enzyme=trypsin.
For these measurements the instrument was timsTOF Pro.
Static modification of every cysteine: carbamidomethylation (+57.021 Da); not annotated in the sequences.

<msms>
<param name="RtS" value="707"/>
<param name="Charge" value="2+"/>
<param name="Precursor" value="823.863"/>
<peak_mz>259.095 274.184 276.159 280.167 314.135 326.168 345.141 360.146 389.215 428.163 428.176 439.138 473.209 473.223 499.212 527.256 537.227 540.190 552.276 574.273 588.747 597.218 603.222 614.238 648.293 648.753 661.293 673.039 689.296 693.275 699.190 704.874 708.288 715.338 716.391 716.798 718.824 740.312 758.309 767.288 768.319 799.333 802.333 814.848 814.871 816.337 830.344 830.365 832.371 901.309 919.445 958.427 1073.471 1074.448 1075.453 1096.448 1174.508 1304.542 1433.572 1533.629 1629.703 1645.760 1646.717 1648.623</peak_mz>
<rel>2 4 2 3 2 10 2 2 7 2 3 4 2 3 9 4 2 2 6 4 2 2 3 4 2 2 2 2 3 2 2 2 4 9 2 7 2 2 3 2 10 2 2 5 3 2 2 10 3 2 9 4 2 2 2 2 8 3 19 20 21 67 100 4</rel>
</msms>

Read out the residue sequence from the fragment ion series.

The 2+ precursor ion, m/z 823.863, has neutral mass 1645.711 Da.

Stepping through the y ions from the C-terminus, beginning from water plus a proton (19.018):
y2 274.184: +255.166 = maybe R + V; order not shown
y3 389.215: +115.031 = D
y4 552.276: +163.061 = Y
y5 715.338: +163.062 = Y
y6 830.365: +115.027 = D
y7 958.427: +128.062 = Q
y8 1073.471: +115.044 = D
y9 1174.508: +101.037 = T
y 1533.629: +359.121 = an unread stretch
Spacing between the final y ion and MH+: 113.09 = L/I

b ladder from the N-terminus, baseline proton = 1.007:
b 473.223: +472.216 = an unread stretch
b 574.273: +101.050 = T
b 689.296: +115.023 = D

So far the sequence reads L<gap 359.121>TDQDYYD<gap 255.166>, with masses in place of the unread parts. Leu and Ile weigh the same, so both are written L.

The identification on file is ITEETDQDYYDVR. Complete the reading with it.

- TEE: calculated 359.133, observed 359.121
- VR: calculated 255.170, observed 255.166
Calculated mass 1645.711 Da; observed 1645.711 Da.

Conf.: 99%
Fragment matches: {"y2": 274.18, "b3-H2O": 326.17, "int TDQ": 345.14, "y3": 389.22, "b4": 473.22, "y8^2+": 537.23, "y4": 552.28, "b5": 574.27, "b6": 689.30, "y11-NH3^2+": 708.29, "y5": 715.34, "y11^2+": 716.80, "y12-H2O^2+": 758.31, "b7-H2O": 799.33, "p-H2O^2+": 814.85, "y6": 830.37, "y7": 958.43, "y8": 1073.47, "y9": 1174.51, "y12": 1533.63, "p": 1646.72}
Probable co-eluting peptide: SPENADIAESEINTR (2+, m/z 823.39): b3 314.14, b4 428.18, b5 499.21, b6 614.24, y8 919.45